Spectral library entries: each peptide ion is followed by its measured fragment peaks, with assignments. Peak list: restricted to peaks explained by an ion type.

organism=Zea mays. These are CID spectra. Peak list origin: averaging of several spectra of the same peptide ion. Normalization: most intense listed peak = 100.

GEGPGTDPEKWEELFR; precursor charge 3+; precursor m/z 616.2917
435.2632	10	y3
535.2536	45	y13+++
554.2626	39	y14+++
564.3059	26	y4
568.7460	4	b11-H2O++
596.2155	7	b7-H2O
597.2330	8	PGTDPE internal
610.2799	30	precursor-H2O+++
614.2315	10	b7
633.2677	3	b12-H2O++
666.3061	3	y10-NH3++
674.8193	24	y10++
693.3430	35	y5
725.3400	23	y11++
744.8459	10	y12-H2O++
753.8541	42	y12++
754.3550	46	y12++ isotope
802.3804	40	y13++
821.8841	4	y14-H2O++
822.3179	6	b9-H2O
822.3806	6	y14-NH3++
830.8899	100	y14++
879.4282	27	y6
1007.5130	10	y7
1233.6079	6	y9
1348.6221	4	y10
Match confidence: 99%